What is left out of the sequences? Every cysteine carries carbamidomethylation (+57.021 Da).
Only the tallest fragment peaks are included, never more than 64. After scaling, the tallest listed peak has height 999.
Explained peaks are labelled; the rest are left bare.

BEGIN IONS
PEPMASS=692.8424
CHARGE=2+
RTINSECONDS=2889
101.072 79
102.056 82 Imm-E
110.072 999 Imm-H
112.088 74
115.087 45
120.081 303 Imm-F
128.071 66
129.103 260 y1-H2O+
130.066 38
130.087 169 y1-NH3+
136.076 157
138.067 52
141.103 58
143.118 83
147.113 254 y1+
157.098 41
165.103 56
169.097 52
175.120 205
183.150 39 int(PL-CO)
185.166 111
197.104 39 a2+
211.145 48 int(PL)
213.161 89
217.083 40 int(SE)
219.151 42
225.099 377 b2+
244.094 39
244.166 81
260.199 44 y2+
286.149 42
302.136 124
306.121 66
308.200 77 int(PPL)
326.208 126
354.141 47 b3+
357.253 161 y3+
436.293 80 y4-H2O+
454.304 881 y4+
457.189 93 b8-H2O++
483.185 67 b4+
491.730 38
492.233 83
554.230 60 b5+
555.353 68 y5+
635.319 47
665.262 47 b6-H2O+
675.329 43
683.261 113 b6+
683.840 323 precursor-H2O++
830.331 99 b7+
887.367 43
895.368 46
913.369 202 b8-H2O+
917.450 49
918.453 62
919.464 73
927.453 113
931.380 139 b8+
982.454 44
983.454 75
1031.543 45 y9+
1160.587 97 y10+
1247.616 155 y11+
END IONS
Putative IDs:
#1 HSEEAEFTPPLK: 0.99
Formula: C62H93N15O21 | Calculated mass: 1383.6670 Da | Matched intensity: 69% | Cleavages seen: 11 of 11 | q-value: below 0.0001 | Source protein: DNA-directed RNA polymerase I subunit RPA43 (POLR1F, Q3B726) | Residues: 315-326 | Neutral mass: 1383.670 Da | Residues the ladder does not order: none

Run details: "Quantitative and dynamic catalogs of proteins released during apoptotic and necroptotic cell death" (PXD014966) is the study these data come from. Organism of origin: Homo sapiens. The protease used was trypsin. The data were collected using HCD fragmentation.